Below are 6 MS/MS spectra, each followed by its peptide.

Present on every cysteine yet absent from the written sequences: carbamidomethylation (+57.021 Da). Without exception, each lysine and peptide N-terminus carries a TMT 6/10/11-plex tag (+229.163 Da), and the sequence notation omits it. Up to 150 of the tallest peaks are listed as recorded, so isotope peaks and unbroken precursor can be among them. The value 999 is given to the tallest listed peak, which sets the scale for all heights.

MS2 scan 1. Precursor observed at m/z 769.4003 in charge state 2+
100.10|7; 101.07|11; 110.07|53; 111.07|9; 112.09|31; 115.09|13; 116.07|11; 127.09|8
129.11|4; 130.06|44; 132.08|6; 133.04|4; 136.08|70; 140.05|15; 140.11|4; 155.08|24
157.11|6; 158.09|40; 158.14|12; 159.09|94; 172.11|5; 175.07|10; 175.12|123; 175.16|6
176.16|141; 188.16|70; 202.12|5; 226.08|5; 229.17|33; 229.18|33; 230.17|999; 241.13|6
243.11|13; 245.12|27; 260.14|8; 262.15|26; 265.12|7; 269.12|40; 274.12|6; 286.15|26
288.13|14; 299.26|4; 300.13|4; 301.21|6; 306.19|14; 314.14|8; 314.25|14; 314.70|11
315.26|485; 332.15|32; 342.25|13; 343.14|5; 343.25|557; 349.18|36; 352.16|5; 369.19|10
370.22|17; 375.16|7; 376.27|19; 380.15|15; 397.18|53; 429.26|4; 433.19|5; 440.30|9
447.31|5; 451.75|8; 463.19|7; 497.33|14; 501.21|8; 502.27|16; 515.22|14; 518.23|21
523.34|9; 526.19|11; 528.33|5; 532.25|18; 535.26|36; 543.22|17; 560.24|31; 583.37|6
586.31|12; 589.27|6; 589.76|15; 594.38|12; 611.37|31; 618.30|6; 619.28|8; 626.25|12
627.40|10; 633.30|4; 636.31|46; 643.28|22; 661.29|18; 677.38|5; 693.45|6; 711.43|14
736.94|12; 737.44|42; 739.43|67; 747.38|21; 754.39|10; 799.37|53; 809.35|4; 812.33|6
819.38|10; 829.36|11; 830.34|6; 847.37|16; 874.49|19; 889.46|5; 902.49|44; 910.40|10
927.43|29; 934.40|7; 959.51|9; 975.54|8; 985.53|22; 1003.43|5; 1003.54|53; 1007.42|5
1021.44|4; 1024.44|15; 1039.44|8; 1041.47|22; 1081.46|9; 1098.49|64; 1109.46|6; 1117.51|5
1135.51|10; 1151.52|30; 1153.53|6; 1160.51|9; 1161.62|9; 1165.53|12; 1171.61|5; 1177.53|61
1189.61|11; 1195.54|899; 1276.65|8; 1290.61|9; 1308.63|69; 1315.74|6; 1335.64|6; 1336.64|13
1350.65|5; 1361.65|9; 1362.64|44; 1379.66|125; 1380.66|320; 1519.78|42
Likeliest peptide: LPGNQYTWSSR
Posterior probability: 99%
Alternatives: none in contention
Calculated mass: 1536.7888 Da | Explained intensity: 72% | Source protein: Tripeptidyl-peptidase 2 (NEMVEDRAFT_v1g176183, A7T1C0) | Taxon: Nematostella vectensis
Peak assignments: 175.12 (y1); 262.15 (y2); 349.18 (y3); 535.26 (y4); 636.31 (y5); 799.37 (y6); 927.43 (y7); 1041.47 (y8); 1098.49 (y9); 1195.54 (y10); 343.25 (b1); 440.30 (b2); 497.33 (b3); 611.37 (b4); 739.43 (b5); 902.49 (b6); 1003.54 (b7); 1189.61 (b8); 1276.65 (b9); 157.11 (y1-H2O); 158.09 (y1-NH3); 245.12 (y2-NH3); 332.15 (y3-NH3); 518.23 (y4-NH3); 618.30 (y5-H2O); 619.28 (y5-NH3); 910.40 (y7-NH3); 1024.44 (y8-NH3); 1081.46 (y9-NH3); 1177.53 (y10-H2O); 589.27 (y10-H2O²⁺); 589.76 (y10-NH3²⁺); 985.53 (b7-H2O); 1171.61 (b8-H2O); 315.26 (a1); 583.37 (a4); 711.43 (a5); 874.49 (a6); 975.54 (a7); 1161.62 (a8); 127.09 (internal PG-CO); 155.08 (internal PG); 175.07 (internal SS); 243.11 (internal NQ); 260.14 (internal TW-CO); 265.12 (internal YT); 269.12 (internal PGN); 274.12 (internal WS); 288.13 (internal TW); 300.13 (internal GNQ); 375.16 (internal TWS); 397.18 (internal PGNQ); 463.19 (internal GNQY); 560.24 (internal PGNQY); 661.29 (internal PGNQYT); 101.07 (Imm-Q); 112.09 (Imm-R-NH3); 129.11 (Imm-R); 136.08 (Imm-Y); 159.09 (Imm-W); 230.17 (tag ion)

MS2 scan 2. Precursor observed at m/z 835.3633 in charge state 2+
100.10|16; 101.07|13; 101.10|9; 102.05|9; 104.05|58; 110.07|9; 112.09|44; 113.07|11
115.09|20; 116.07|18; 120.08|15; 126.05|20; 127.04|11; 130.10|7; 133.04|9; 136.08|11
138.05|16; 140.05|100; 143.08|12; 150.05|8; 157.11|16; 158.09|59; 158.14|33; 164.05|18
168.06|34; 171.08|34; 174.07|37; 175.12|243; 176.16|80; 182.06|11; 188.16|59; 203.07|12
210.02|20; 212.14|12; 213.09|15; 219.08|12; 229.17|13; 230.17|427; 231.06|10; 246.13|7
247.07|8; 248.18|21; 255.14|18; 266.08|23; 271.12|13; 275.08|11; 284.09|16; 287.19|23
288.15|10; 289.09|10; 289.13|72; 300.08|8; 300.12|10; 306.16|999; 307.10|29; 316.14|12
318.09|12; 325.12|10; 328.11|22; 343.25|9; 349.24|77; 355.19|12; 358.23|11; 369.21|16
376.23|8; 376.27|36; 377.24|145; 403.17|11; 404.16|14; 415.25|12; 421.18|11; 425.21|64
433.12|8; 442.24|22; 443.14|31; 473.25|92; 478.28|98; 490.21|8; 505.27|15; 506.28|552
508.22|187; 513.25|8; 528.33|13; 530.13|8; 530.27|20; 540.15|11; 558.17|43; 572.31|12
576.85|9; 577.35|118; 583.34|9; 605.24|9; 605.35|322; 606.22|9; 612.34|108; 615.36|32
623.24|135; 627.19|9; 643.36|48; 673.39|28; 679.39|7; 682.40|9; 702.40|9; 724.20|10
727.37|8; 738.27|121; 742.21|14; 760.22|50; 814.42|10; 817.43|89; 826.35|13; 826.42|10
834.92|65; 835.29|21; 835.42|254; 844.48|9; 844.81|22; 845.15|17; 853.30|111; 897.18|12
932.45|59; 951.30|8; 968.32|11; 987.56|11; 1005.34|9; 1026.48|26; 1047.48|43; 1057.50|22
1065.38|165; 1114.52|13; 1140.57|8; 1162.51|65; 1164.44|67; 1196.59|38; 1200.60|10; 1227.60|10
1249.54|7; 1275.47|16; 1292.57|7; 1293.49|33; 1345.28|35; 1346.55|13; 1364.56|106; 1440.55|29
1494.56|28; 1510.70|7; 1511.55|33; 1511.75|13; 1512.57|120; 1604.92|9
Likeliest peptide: FEVPDDDDSDMR
Posterior probability: 99%
Alternatives: none in contention
Calculated mass: 1668.7140 Da | Explained intensity: 66% | Source protein: Ras-GAP domain-containing protein (NEMVEDRAFT_v1g218988, A7SXE3) | Taxon: Nematostella vectensis
Peak assignments: 175.12 (y1); 306.16 (y2); 421.18 (y3); 508.22 (y4); 623.24 (y5); 738.27 (y6); 853.30 (y7); 968.32 (y8); 1065.38 (y9); 1164.44 (y10); 1293.49 (y11); 377.24 (b1); 506.28 (b2); 605.35 (b3); 702.40 (b4); 817.43 (b5); 932.45 (b6); 1047.48 (b7); 1162.51 (b8); 1249.54 (b9); 1364.56 (b10); 157.11 (y1-H2O); 158.09 (y1-NH3); 288.15 (y2-H2O); 289.13 (y2-NH3); 403.17 (y3-H2O); 404.16 (y3-NH3); 490.21 (y4-H2O); 605.24 (y5-H2O); 606.22 (y5-NH3); 951.30 (y8-NH3); 1275.47 (y11-H2O); 1346.55 (b10-H2O); 349.24 (a1); 478.28 (a2); 577.35 (a3); 826.35 (p-H2O²⁺); 203.07 (internal DS); 213.09 (internal PD); 219.08 (internal DM-CO); 231.06 (internal DD); 247.07 (internal DM); 300.08 (internal DDS-H2O); 318.09 (internal DDS); 328.11 (internal PDD); 433.12 (internal DDDS); 443.14 (internal PDDD); 558.17 (internal PDDDD); 102.05 (Imm-E); 104.05 (Imm-M); 112.09 (Imm-R-NH3); 120.08 (Imm-F); 230.17 (tag ion)

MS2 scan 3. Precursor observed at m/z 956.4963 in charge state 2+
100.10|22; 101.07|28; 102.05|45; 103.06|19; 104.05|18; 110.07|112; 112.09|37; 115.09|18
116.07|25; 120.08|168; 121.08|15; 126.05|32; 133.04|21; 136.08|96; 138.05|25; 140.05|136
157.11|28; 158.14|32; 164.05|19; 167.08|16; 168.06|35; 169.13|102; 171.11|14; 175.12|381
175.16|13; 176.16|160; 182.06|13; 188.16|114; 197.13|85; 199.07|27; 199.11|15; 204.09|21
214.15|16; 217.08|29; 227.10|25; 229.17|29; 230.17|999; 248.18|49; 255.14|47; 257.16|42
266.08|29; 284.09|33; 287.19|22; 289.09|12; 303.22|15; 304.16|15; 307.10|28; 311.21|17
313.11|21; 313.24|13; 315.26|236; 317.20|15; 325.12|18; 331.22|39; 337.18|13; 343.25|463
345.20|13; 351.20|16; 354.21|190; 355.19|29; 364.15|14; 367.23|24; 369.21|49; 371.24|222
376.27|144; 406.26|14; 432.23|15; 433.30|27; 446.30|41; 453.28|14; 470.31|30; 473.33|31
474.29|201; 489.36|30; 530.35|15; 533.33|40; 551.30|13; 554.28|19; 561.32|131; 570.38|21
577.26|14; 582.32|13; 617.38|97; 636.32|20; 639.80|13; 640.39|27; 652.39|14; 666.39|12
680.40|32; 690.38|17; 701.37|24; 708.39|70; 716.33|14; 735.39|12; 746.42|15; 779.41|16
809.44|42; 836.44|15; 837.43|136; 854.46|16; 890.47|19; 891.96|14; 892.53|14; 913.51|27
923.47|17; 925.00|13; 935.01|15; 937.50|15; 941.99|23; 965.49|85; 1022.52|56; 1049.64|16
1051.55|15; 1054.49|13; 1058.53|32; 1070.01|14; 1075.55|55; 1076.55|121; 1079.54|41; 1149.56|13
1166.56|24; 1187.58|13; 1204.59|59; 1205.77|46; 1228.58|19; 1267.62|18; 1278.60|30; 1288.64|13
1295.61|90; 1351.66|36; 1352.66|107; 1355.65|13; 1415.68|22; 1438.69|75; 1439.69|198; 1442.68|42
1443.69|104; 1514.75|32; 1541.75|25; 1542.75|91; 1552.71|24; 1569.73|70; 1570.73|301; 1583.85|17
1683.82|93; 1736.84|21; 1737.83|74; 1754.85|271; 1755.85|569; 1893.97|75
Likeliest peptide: LMSFEQGGSEFVPVR
Posterior probability: 99%
Alternatives: none in contention
Calculated mass: 1910.9763 Da | Explained intensity: 49% | Source protein: Intraflagellar transport protein 122 homolog (NEMVEDRAFT_v1g244089, A7SB90) | Taxon: Nematostella vectensis
Peak assignments: 175.12 (y1); 371.24 (y3); 470.31 (y4); 617.38 (y5); 746.42 (y6); 890.47 (y8); 1075.55 (y10); 1204.59 (y11); 1351.66 (y12); 1438.69 (y13); 1569.73 (y14); 343.25 (b1); 474.29 (b2); 561.32 (b3); 708.39 (b4); 837.43 (b5); 965.49 (b6); 1022.52 (b7); 1079.54 (b8); 1166.56 (b9); 1295.61 (b10); 1442.68 (b11); 1541.75 (b12); 157.11 (y1-H2O); 257.16 (y2-NH3); 354.21 (y3-NH3); 453.28 (y4-NH3); 1058.53 (y10-NH3); 1552.71 (y14-NH3); 690.38 (b4-H2O); 315.26 (a1); 446.30 (a2); 533.33 (a3); 680.40 (a4); 809.44 (a5); 937.50 (a6); 1267.62 (a10); 364.15 (internal SFE); 101.07 (Imm-Q); 102.05 (Imm-E); 104.05 (Imm-M); 112.09 (Imm-R-NH3); 120.08 (Imm-F); 230.17 (tag ion); 121.08 (Imm-F M+1)

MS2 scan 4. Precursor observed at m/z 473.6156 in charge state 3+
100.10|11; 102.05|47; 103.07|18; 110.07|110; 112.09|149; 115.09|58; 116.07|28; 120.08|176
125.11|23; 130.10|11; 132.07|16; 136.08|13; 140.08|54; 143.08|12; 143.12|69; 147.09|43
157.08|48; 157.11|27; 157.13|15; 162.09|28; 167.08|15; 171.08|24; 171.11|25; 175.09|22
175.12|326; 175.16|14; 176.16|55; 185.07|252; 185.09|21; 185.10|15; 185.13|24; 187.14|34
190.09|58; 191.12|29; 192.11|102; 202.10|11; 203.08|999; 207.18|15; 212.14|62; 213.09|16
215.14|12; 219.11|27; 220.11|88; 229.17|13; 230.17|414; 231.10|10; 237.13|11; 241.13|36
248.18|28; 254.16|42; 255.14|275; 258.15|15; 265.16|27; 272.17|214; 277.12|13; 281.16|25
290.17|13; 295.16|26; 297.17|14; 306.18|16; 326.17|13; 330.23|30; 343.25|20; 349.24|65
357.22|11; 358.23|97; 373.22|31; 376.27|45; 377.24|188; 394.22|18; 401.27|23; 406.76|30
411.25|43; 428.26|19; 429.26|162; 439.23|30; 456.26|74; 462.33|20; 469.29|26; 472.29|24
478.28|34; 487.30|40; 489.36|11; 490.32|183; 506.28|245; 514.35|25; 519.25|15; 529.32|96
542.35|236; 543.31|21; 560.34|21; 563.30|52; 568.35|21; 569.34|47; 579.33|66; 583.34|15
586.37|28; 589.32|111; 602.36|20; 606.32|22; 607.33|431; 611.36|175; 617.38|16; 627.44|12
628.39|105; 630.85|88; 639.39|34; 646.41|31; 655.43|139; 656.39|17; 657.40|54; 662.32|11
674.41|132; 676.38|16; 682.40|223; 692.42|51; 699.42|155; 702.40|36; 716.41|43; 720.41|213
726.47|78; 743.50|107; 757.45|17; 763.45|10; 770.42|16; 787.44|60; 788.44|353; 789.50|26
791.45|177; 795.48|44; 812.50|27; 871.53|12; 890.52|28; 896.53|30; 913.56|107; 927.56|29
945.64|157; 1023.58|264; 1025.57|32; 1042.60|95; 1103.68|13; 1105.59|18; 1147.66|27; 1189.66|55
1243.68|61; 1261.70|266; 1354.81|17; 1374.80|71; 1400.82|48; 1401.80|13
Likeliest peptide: FETLAVTRPR
Posterior probability: 99%
Alternatives: none in contention
Calculated mass: 1417.8244 Da | Explained intensity: 42% | Source protein: Delta(3,5)-Delta(2,4)-dienoyl-CoA isomerase, mitochondrial (NEMVEDRAFT_v1g114223, A7SDI6) | Taxon: Nematostella vectensis
Peak assignments: 175.12 (y1); 272.17 (y2); 529.32 (y4); 265.16 (y4²⁺); 628.39 (y5); 699.42 (y6); 812.50 (y7); 406.76 (y7²⁺); 913.56 (y8); 1042.60 (y9); 377.24 (b1); 506.28 (b2); 607.33 (b3); 720.41 (b4); 791.45 (b5); 890.52 (b6); 1147.66 (b8); 157.11 (y1-H2O); 254.16 (y2-H2O); 255.14 (y2-NH3); 411.25 (y3-NH3); 611.36 (y5-NH3); 306.18 (y5-NH3²⁺); 682.40 (y6-NH3); 795.48 (y7-NH3); 896.53 (y8-NH3); 1025.57 (y9-NH3); 589.32 (b3-H2O); 702.40 (b4-H2O); 349.24 (a1); 478.28 (a2); 579.33 (a3); 692.42 (a4); 763.45 (a5); 357.22 (internal VTR); 428.26 (internal AVTR); 102.05 (Imm-E); 112.09 (Imm-R-NH3); 120.08 (Imm-F); 230.17 (tag ion)

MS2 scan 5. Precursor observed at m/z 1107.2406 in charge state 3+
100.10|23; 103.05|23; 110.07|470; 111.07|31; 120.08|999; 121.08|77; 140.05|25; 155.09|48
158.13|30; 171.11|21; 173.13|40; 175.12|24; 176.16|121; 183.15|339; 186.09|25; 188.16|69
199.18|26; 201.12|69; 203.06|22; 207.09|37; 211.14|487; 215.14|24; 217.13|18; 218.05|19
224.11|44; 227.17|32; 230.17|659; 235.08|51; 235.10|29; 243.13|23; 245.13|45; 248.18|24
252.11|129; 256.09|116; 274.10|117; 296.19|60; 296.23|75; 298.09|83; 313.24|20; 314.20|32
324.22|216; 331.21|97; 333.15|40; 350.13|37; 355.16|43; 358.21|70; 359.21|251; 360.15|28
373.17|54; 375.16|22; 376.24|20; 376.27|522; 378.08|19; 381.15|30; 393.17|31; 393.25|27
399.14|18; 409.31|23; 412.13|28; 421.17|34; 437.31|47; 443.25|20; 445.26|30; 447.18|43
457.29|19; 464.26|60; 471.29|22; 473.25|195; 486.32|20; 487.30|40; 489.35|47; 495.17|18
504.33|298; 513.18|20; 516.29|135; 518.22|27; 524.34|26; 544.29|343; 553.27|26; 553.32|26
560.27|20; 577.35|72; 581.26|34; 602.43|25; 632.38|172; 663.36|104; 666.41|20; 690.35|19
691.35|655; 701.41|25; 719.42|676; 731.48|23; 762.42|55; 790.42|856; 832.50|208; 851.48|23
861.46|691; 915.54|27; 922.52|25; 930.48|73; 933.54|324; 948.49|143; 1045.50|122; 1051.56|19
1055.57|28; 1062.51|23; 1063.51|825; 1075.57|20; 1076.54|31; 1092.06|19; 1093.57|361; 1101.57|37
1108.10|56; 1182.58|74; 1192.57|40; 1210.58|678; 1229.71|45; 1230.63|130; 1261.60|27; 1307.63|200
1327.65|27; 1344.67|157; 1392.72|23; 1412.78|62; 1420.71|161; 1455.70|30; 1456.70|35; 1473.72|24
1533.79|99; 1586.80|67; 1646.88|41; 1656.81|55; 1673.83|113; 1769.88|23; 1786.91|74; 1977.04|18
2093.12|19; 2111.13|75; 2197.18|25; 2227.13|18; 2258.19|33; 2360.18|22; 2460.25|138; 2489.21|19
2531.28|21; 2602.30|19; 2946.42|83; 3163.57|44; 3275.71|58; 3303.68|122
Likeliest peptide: ENAFVASDFPLILSLENHCTISQQK
Posterior probability: 99%
Alternatives: none in contention
Calculated mass: 3318.7324 Da | Explained intensity: 87% | Source protein: Phosphoinositide phospholipase C (NEMVEDRAFT_v1g103663, A7S421) | Taxon: Nematostella vectensis
Peak assignments: 376.27 (y1); 504.33 (y2); 632.38 (y3); 719.42 (y4); 832.50 (y5); 933.54 (y6); 1093.57 (y7); 1230.63 (y8); 1344.67 (y9); 1473.72 (y10); 1586.80 (y11); 1673.83 (y12); 1786.91 (y13); 1055.57 (y16²⁺); 359.21 (b1); 473.25 (b2); 544.29 (b3); 691.35 (b4); 790.42 (b5); 861.46 (b6); 948.49 (b7); 1063.51 (b8); 1210.58 (b9); 1307.63 (b10); 1420.71 (b11); 1533.79 (b12); 1646.88 (b13); 2227.13 (b18); 486.32 (y2-H2O); 487.30 (y2-NH3); 701.41 (y4-H2O); 915.54 (y6-H2O); 1075.57 (y7-H2O); 1076.54 (y7-NH3); 1327.65 (y9-NH3); 1455.70 (y10-H2O); 1656.81 (y12-NH3); 1769.88 (y13-NH3); 2093.12 (y16-NH3); 930.48 (b7-H2O); 1045.50 (b8-H2O); 1192.57 (b9-H2O); 331.21 (a1); 445.26 (a2); 516.29 (a3); 663.36 (a4); 762.42 (a5); 1182.58 (a9); 1392.72 (a11); 1101.57 (p-NH3³⁺); 171.11 (internal VA); 173.13 (internal LS-CO); 183.15 (internal PL-CO); 186.09 (internal NA); 199.18 (internal LI-CO); 201.12 (internal LS); 203.06 (internal SD); 211.14 (internal PL); 215.14 (internal TI); 217.13 (internal FP-CO); 224.11 (internal NH-CO); 227.17 (internal LI); 243.13 (internal LE); 245.13 (internal FP); 252.11 (internal NH); 256.09 (internal ASD-H2O); 274.10 (internal ASD); 296.19 (internal ILS-H2O); 298.09 (internal HC); 314.20 (internal ILS); 324.22 (internal PLI); 333.15 (internal NAF); 350.13 (internal SDF); 358.21 (internal FPL); 360.15 (internal DFP); 373.17 (internal VASD); 375.16 (internal CTI); 381.15 (internal ENH); 399.14 (internal HCT); 412.13 (internal NHC); 421.17 (internal ASDF); 437.31 (internal PLIL); 443.25 (internal LSLE); 447.18 (internal SDFP); 471.29 (internal FPLI); 513.18 (internal NHCT); 524.34 (internal PLILS); 110.07 (Imm-H); 120.08 (Imm-F); 230.17 (tag ion); 111.07 (Imm-H M+1); 121.08 (Imm-F M+1); 1456.70 (y10-H2O M+1)

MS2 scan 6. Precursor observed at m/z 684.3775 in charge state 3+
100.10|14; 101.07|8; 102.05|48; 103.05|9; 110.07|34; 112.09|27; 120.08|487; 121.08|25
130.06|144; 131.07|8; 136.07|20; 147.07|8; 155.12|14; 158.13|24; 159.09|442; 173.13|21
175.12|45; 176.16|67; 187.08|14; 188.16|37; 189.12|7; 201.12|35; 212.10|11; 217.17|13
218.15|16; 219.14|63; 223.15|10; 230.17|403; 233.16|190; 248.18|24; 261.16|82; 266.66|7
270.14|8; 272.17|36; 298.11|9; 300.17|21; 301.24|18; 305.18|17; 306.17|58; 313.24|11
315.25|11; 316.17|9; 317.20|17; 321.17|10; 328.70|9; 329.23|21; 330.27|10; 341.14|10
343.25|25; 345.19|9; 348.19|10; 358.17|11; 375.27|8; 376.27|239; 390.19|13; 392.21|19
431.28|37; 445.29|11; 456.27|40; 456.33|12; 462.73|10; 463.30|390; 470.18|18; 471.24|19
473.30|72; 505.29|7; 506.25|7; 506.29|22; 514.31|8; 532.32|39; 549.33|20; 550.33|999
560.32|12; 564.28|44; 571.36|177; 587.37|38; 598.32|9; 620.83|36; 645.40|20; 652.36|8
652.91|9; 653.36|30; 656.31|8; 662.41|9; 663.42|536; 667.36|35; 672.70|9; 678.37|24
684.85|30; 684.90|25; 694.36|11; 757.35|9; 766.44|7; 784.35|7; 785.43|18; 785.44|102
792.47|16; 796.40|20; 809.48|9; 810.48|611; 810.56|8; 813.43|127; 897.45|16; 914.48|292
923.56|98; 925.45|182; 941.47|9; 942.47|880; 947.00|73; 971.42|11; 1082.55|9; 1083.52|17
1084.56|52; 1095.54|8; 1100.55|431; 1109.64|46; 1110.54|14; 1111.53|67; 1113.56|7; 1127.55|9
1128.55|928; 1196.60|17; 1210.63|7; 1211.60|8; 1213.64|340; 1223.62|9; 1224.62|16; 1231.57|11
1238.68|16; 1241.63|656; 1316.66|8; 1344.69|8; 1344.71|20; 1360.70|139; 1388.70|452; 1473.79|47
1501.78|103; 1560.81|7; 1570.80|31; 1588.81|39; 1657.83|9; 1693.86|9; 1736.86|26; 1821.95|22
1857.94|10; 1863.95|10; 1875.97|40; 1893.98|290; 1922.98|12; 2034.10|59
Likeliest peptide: SRPNEEWIFLSSK
Posterior probability: 99%
Alternatives: none in contention
Calculated mass: 2050.1253 Da | Explained intensity: 81% | Source protein: GDP-L-fucose synthase (NEMVEDRAFT_v1g124032, A7SMS4) | Taxon: Nematostella vectensis
Peak assignments: 376.27 (y1); 463.30 (y2); 550.33 (y3); 663.42 (y4); 810.48 (y5); 923.56 (y6); 1109.64 (y7); 1238.68 (y8); 317.20 (b1); 473.30 (b2); 813.43 (b5); 942.47 (b6); 1128.55 (b7); 1241.63 (b8); 1388.70 (b9); 1501.78 (b10); 1588.81 (b11); 445.29 (y2-H2O); 532.32 (y3-H2O); 266.66 (y3-H2O²⁺); 645.40 (y4-H2O); 792.47 (y5-H2O); 1560.81 (y11-H2O); 456.27 (b2-NH3); 667.36 (b4-NH3); 796.40 (b5-NH3); 925.45 (b6-NH3); 462.73 (b6-H2O²⁺); 1110.54 (b7-H2O); 1111.53 (b7-NH3); 1223.62 (b8-H2O); 1224.62 (b8-NH3); 1570.80 (b11-H2O); 1657.83 (b12-H2O); 785.43 (a5); 914.48 (a6); 1100.55 (a7); 1213.64 (a8); 1360.70 (a9); 1473.79 (a10); 678.37 (p-H2O³⁺); 173.13 (internal LS-CO); 201.12 (internal LS); 212.10 (internal PN); 233.16 (internal IF-CO); 261.16 (internal IF); 272.17 (internal WI-CO); 300.17 (internal WI); 341.14 (internal PNE); 348.19 (internal FLS); 470.18 (internal PNEE); 560.32 (internal WIFL); 102.05 (Imm-E); 112.09 (Imm-R-NH3); 120.08 (Imm-F); 159.09 (Imm-W); 230.17 (tag ion); 121.08 (Imm-F M+1)

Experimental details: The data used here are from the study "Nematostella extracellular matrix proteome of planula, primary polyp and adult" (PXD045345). Sample species: Nematostella vectensis. Proteins were cut into peptides with trypsin. Instrument = Q Exactive.